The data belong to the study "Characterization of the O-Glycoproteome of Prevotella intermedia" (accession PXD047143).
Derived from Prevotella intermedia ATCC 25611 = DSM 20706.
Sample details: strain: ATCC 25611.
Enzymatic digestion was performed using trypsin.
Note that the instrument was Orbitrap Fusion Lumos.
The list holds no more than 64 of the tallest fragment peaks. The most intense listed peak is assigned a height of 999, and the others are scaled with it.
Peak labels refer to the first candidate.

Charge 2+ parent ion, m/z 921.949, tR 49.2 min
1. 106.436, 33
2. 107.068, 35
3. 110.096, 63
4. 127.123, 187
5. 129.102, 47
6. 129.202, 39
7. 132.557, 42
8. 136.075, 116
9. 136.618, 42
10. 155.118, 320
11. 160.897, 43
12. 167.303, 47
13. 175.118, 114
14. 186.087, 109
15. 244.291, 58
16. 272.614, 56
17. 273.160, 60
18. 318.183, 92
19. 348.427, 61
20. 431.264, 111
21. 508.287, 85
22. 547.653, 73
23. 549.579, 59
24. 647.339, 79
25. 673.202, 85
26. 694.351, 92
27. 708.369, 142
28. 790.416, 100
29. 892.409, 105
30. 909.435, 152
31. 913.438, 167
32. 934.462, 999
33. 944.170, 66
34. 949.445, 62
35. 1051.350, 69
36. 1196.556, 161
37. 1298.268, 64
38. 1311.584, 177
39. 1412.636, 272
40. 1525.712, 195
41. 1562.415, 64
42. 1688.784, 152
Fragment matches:
mz,ion
127.123,a1
136.075,imm Y
155.118,b1
175.118,y1
318.183,b2
431.264,b3
508.287,y4
647.339,b5
708.369,y6
892.409,b7-NH3
909.435,b7
913.438,p-NH3^2
934.462,y8
1196.556,y10
1311.584,y11
1412.636,y12
1525.712,y13
1688.784,y14
Assignment: (+26.02)-KYLTDFDPEAEGYLR
Reliability: 0.90
Matched intensity: 71%; Backbone bonds with an ion: 9 of 14; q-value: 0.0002; Observed mass: 1841.883 Da; Residues whose order the peaks leave open: F6-D7, P8-E9, A10-E11, G12-L14